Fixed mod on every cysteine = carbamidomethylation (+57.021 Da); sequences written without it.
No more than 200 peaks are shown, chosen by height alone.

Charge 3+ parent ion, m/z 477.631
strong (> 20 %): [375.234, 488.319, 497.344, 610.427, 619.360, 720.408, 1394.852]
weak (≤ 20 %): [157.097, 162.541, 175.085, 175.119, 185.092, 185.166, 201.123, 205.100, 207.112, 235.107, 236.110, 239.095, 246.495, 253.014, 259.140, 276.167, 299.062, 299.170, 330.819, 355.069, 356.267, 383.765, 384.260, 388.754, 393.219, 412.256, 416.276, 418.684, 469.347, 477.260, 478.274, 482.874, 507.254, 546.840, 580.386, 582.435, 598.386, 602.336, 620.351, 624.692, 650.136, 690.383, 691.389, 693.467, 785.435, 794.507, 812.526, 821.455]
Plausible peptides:
* LK(me)GAILTTMLVTR (0.85)
* something unlisted (0.15)
Formula: C64H119N17O17S
Matched intensity: 66%
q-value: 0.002
Source protein: calcium/calmodulin-dependent protein kinase (LOC113063851, A0A6P6M021)
Location: 299-311
Order not shown by the fragments: L1-A4
Fragment annotation: 175.119 [y1+]; 276.167 [y2+]; 375.234 [y3+]; 488.319 [y4+]; 619.360 [y5+]; 720.408 [y6+]; 821.455 [y7+]; 384.260 [b4+]; 497.344 [b5+]; 610.427 [b6+]; 812.526 [b8+]; 259.140 [y2-NH3+]; 602.336 [y5-NH3+]; 693.467 [b7-H2O+]; 794.507 [b8-H2O+]; 356.267 [a4+]; 469.347 [a5+]; 582.435 [a6+]; 201.123 [internal VT]

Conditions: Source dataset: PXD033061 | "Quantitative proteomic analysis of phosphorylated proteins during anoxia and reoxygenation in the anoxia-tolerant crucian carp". Origin (species): Carassius carassius. Conditions of this sample: material: brain; extract: phosphopeptides (TiO2 enrichment). Peptides were generated by digestion with trypsin. The instrument used was Q Exactive.